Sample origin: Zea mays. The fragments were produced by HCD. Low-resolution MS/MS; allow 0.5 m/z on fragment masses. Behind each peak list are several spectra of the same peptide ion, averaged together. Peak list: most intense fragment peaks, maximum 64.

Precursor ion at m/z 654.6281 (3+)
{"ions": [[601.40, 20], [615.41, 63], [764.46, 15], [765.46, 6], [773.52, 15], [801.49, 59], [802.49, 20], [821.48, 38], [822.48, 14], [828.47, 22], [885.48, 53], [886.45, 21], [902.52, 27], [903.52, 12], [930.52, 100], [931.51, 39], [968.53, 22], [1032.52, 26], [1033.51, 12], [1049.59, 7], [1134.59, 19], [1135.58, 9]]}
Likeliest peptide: IRESEWEFGYNAM[+15.9949]ADK, 0.90
Calculated monoisotopic mass: 1960.8625 Da | Bond coverage: 5 of 15
Peak labels: 930.52 b7, 615.41 b5, 801.49 b6, 885.48 y8, 931.51 b7+i, 902.52 a7, 1032.52 y9, 828.47 y7, 886.45 y8+i, 802.49 b6+i, 1134.59 b9, 773.52 a6 or y13-H2O^2, 1033.51 y9+i, 1135.58 b9+i, 1049.59 a8